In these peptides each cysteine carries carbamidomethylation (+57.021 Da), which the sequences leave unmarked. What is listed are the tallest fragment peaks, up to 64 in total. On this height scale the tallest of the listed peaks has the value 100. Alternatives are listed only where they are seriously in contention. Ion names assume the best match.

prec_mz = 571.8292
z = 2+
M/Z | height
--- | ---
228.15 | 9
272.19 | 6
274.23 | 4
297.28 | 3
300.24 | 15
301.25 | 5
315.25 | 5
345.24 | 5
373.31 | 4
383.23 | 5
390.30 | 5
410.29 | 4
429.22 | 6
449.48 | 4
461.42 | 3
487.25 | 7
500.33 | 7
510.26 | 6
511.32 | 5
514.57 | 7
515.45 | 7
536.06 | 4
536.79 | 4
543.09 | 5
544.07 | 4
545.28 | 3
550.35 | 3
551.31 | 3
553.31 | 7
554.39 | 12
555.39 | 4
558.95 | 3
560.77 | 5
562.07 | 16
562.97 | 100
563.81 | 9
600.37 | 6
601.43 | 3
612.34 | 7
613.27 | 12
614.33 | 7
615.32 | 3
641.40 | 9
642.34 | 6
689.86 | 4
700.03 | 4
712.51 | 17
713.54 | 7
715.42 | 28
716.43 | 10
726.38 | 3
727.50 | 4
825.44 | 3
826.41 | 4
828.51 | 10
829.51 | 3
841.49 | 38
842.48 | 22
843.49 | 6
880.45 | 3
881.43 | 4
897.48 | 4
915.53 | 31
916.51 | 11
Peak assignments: 274.23: y2, 373.31: y3, 487.25: y4, 600.37: y5, 715.42: y6, 828.51: y7, 915.53: y8, 228.15: b2, 315.25: b3, 897.48: y8-H2O, 410.29: b4-H2O, 841.49: a8, 562.97: parent-H2O 2+, 601.43: y5 iso1, 716.43: y6 iso1, 829.51: y7 iso1, 916.51: y8 iso1
Candidate: INSIDLNVVR 99%
Theoretical neutral mass: 1141.6455 Da | Mass error: -1.5 ppm | Explained intensity: 48%

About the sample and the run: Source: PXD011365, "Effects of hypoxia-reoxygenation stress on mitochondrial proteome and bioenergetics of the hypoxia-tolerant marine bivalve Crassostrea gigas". Sample organism: Magallana gigas. The sample: material: gill mitochondria; extract: phosphoprotein-enriched mitochondrial proteins. The proteins were cleaved with trypsin. Fragments were measured at unit resolution, so match them within 0.5 m/z.